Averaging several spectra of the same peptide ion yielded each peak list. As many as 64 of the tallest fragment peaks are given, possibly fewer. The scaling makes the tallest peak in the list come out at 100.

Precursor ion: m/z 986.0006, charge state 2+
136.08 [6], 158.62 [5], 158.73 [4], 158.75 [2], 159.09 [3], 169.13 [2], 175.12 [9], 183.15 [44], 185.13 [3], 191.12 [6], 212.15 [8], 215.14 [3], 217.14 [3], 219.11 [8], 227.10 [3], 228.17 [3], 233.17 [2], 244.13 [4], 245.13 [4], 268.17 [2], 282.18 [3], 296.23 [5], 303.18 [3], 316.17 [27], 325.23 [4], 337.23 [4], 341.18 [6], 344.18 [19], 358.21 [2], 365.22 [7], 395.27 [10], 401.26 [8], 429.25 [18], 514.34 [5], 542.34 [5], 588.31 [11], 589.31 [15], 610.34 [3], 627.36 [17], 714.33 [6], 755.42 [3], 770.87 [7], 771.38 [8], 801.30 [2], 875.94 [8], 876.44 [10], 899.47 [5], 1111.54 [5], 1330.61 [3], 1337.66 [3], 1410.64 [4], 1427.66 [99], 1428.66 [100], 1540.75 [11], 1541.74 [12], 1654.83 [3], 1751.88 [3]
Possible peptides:
  AFPIIPCNLCGSQPNLQR, probability 0.99
PTMs: none
Molecular formula: C86H139N25O24S2
Monoisotopic mass: 1969.9866 Da
Explained intensity: 20%
Bond coverage: 9 of 17
Protein match: tRNA-cytidine(32) 2-sulfurtransferase (ttcA, P76055)
Residues: 204-221
Fragment assignments: y1 175.12, y2 303.18, y5 627.36, y6 755.42, y8 899.47, b2 219.11, b3 316.17, b4 429.25, b5 542.34, y5-17 610.34, a2 191.12, a4 401.26, a5 514.34

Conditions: Organism(s): Escherichia coli. Peptide fragmentation: HCD.